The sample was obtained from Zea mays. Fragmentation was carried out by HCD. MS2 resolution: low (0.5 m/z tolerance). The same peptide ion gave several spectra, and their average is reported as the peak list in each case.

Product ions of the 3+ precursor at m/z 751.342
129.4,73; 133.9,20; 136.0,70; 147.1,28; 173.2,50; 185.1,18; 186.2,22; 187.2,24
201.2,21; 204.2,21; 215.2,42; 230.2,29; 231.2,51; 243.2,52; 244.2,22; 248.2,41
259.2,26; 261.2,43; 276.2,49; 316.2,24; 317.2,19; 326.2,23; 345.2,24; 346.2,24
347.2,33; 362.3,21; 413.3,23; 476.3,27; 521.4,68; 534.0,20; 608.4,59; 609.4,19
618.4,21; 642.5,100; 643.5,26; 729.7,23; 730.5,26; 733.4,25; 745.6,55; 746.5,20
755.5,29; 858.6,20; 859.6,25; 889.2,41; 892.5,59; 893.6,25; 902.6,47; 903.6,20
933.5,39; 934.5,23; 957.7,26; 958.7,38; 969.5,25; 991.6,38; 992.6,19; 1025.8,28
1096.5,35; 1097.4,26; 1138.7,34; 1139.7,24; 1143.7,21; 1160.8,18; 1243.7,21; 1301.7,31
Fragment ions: y1 +K at 147.1, y2 +N at 261.2, y4 +PY at 521.4, y5 +S at 608.4, y7 +FH at 892.5, y8 +V at 991.6, y9 +F at 1138.7, y10 +Y at 1301.7, y14²⁺ at 889.2, b2 +QF at 276.2, b4 +SI at 476.3, y2-H2O at 243.2, b2-NH3 at 259.2, b3-H2O at 345.2, b5-H2O at 618.4, b6-H2O at 733.4, b8-H2O at 933.5, b9-H2O at 1096.5, a2 at 248.2, Imm-Y at 136.0, y5+i at 609.4, y7+i at 893.6, b8-H2O+i at 934.5, y8+i at 992.6, b9-H2O+i at 1097.4, y9+i at 1139.7
Assignment: QFSIC(+57.02)DAEYFVFHSPYNK
Confidence: confident
Modified residues: carbamidomethylation on C5
Elemental formula: C105H142N24O30S
Matched intensity: 45%
Bonds covered: 10 of 17
Residues the ladder does not order: Q1-F2, S3-I4, C5-E8, F12-H13, P15-Y16